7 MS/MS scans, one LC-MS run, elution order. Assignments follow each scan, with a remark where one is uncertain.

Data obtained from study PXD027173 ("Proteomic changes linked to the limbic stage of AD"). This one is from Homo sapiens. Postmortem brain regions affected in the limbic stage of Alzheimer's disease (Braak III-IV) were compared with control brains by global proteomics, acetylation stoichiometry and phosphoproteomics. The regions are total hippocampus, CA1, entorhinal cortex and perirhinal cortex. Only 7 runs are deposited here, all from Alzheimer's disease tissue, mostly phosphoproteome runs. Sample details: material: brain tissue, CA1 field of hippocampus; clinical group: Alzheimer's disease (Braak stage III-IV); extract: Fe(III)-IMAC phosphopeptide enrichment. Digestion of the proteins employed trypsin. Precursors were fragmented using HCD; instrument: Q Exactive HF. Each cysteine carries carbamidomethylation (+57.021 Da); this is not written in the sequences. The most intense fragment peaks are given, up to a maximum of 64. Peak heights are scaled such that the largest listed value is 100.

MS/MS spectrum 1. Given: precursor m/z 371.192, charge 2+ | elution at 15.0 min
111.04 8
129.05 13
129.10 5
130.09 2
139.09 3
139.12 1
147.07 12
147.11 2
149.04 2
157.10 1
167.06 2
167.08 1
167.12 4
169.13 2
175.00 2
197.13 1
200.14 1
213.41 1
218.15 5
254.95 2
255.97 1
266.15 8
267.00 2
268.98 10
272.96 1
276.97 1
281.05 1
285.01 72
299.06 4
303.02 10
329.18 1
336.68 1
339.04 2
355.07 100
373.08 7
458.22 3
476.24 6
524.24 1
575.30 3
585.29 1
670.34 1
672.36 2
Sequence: S[Dehydrated]PVEEAK
ID confidence: possible
Runners-up: none
Neutral mass: 740.369 Da
Fragment assignments:
ion	m/z
b3	266.15
y4	476.24
y1-H2O	129.10
y2	218.15
y5	575.30
a2	139.09
y4-H2O	458.22
y1	147.11
y1-NH3	130.09
y6	672.36
y6++	336.68
b2	167.08
y2-H2O	200.14
y3-H2O	329.18
b5	524.24

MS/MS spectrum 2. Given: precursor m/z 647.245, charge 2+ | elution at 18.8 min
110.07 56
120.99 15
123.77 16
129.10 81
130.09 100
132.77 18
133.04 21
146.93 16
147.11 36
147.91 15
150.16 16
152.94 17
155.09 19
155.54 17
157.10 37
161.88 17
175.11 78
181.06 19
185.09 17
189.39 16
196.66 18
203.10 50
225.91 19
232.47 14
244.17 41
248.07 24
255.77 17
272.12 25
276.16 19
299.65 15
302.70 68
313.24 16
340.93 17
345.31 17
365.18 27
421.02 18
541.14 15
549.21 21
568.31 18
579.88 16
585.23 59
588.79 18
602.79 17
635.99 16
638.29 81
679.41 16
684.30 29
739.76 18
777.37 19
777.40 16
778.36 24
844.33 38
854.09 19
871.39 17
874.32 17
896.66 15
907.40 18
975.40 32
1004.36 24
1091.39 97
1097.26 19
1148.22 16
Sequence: TTSCCVSSS[Phospho]PK
ID confidence: likely
Runners-up: TTSCCVSS[Phospho]SPK (unlikely); TTSCCVS[Phospho]SSPK (unlikely)
Protein match: Cyclin-Y (CCNY, Q8ND76)
Protein positions: 4-14
Neutral mass: 1292.475 Da
Fragment assignments (first sequence):
ion	m/z
y1-NH3	130.09
y9	1091.39
y1-H2O	129.10
a2	175.11
y5	585.23
b2	203.10
y2	244.17
y7	844.33
y1	147.11
y6	684.30
b3-H2O	272.12
y8	1004.36
C(cam) immonium	133.04
b2-H2O	185.09

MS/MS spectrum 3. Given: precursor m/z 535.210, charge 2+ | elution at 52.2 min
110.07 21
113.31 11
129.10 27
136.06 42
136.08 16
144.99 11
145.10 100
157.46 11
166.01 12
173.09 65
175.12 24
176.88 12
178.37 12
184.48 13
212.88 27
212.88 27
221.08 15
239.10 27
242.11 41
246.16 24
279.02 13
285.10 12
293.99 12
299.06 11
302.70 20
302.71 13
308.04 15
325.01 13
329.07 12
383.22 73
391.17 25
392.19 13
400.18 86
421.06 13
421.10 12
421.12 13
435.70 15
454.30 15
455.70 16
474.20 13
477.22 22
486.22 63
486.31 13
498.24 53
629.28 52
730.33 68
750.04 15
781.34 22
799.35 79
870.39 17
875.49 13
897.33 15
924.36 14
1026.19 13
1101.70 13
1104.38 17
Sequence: TAS[Phospho]TMDHAR
ID confidence: confident
Runners-up: none
Explained intensity: 56%
Protein match: Myelin basic protein (MBP, P02686)
Protein positions: 151-159
Neutral mass: 1068.405 Da
Fragment assignments:
ion	m/z
a2	145.10
y7-H3PO4++	400.18
y7-H3PO4	799.35
y3	383.22
y6	730.33
b2	173.09
prec-H3PO4++	486.22
y4	498.24
y5	629.28
b3-H3PO4	242.11
y1	175.12
y2	246.16
H immonium	110.07
y8-H3PO4	870.39
y7	897.33
y8-H3PO4++	435.70
b5-H3PO4	474.20

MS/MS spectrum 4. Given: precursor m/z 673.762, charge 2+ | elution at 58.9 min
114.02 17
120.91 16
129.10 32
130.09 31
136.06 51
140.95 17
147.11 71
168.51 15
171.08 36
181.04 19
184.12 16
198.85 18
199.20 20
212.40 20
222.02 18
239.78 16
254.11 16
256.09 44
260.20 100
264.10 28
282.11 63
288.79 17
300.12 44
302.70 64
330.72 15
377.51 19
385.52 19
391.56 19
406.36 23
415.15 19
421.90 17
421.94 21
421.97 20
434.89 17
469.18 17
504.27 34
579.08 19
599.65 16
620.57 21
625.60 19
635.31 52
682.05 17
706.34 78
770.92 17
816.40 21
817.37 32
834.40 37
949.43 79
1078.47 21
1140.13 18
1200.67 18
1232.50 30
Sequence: S[Phospho]TEDQAMEDIK
ID confidence: likely
Runners-up: ST[Phospho]EDQAMEDIK (unlikely)
Protein match: Alpha-S1-casein (CSN1S1, P02662)
Protein positions: 63-73
Neutral mass: 1345.509 Da
Fragment assignments (first sequence):
ion	m/z
y2	260.20
y8	949.43
y6	706.34
y1	147.11
y5	635.31
b3-H3PO4	300.12
y7	834.40
b2-H3PO4	171.08
y4	504.27
y1-H2O	129.10
y7-NH3	817.37
y1-NH3	130.09
y9	1078.47
y7-H2O	816.40
b4-H3PO4	415.15

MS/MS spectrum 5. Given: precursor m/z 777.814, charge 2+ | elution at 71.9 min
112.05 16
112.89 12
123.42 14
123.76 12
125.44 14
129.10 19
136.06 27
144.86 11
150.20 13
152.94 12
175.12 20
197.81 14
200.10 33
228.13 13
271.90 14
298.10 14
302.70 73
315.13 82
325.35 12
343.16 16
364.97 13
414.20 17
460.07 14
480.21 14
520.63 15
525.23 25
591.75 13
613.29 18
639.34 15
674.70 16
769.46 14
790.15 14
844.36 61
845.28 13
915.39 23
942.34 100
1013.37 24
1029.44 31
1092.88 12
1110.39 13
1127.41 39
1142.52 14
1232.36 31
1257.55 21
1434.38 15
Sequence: AQDLNAPSDWDS[Phospho]R
ID confidence: possible
Runners-up: AQDLNAPS[Phospho]DWDSR (possible)
Protein match: Osteopontin (SPP1, P10451)
Protein positions: 208-220
Neutral mass: 1553.613 Da
Fragment assignments (first sequence):
ion	m/z
y7	942.34
b3	315.13
y7-H3PO4	844.36
y9	1127.41
b2	200.10
y9-H3PO4	1029.44
b5-NH3	525.23
y8	1013.37
y8-H3PO4	915.39
y11-H3PO4	1257.55
y1	175.12
b6	613.29
internal-DLNA	414.20
internal-DLN	343.16
b3-NH3	298.10
y10-H3PO4	1142.52
y6	845.28
y9-NH3	1110.39

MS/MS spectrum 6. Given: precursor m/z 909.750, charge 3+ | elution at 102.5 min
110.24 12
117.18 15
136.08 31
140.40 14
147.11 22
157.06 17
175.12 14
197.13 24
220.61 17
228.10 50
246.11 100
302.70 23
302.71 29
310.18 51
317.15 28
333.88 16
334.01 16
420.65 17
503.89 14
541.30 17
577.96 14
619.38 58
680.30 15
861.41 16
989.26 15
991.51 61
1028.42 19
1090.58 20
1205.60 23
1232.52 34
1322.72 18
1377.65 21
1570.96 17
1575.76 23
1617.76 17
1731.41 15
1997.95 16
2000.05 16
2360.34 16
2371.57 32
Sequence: SSAAPVSSGLQS[Phospho]PTGDDVDEQPVIYK
ID confidence: possible
Runners-up: SSAAPVS[Phospho]SGLQSPTGDDVDEQPVIYK (unlikely); SSAAPVSS[Phospho]GLQSPTGDDVDEQPVIYK (unlikely)
Protein match: Ankyrin-2 (ANK2, Q01484)
Protein positions: 2784-2809
Neutral mass: 2726.228 Da
Fragment assignments (first sequence):
ion	m/z
b3	246.11
y8	991.51
y5	619.38
y2	310.18
b3-H2O	228.10
b13-NH3	1232.52
Y immonium	136.08
b4	317.15
internal-PV	197.13
y14	1575.76
y10	1205.60
y1	147.11
y12	1377.65
y9	1090.58
b2-H2O	157.06
internal-PVSSGL	541.30

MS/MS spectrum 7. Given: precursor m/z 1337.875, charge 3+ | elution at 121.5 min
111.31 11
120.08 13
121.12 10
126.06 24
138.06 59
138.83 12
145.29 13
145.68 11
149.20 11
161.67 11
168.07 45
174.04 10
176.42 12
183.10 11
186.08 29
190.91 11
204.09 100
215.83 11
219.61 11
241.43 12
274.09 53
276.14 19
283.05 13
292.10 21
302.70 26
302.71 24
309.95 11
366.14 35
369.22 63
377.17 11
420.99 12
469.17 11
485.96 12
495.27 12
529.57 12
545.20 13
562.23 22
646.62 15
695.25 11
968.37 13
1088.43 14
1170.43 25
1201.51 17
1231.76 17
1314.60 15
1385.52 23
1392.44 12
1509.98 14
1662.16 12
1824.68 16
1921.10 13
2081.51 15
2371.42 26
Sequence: GDFQNPGDQELLSSEENYYSTSYSQSDSQCGS[Phospho]PPR selected as M+2
ID confidence: probable
Runners-up: none
Explained intensity: 22%
Protein match: Rho GTPase-activating protein 12 (ARHGAP12, Q8IWW6)
Protein positions: 307-341
Neutral mass: 4010.603 Da (M+2 peak)
Fragment assignments:
ion	m/z
y3	369.22
y10	1170.43
y12	1385.52
b5	562.23
b11	1201.51
b12	1314.60
b10	1088.43
b5-NH3	545.20
y8	968.37
F immonium	120.08
y5-H3PO4	495.27